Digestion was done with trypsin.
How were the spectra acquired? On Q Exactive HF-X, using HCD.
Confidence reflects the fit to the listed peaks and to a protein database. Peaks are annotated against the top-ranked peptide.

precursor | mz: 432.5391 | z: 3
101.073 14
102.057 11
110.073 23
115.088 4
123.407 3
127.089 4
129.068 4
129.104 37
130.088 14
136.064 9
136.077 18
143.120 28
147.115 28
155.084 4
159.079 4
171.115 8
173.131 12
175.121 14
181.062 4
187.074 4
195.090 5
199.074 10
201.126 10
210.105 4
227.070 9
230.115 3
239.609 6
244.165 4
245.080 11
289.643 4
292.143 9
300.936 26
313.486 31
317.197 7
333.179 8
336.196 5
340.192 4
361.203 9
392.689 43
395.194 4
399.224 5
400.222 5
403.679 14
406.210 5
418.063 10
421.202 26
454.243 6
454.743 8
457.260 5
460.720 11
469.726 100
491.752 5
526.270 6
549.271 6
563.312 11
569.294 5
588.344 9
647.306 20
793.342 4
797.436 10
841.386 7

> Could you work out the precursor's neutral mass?
1294.595 Da, which is the difference m/z − 1.00728 multiplied by 3.

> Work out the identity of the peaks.
147.115	y1
333.179	y3
647.306	y7
392.689	y8 2+
841.386	y9
421.202	y9 2+
469.726	y10 2+
313.486	y10 3+
526.270	y11 2+
245.080	b2
129.104	y1-H2O
130.088	y1-NH3
460.720	y10-H2O 2+
227.070	b2-H2O
102.057	a1
101.073	GA-CO internal
127.089	PG-CO internal
129.068	GA internal
155.084	PG internal
159.079	GE-CO internal
187.074	GE internal
195.090	GH internal
292.143	PGH internal
110.073	H immonium

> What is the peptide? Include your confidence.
{"EDLPGHGEGAGEK": 0.99}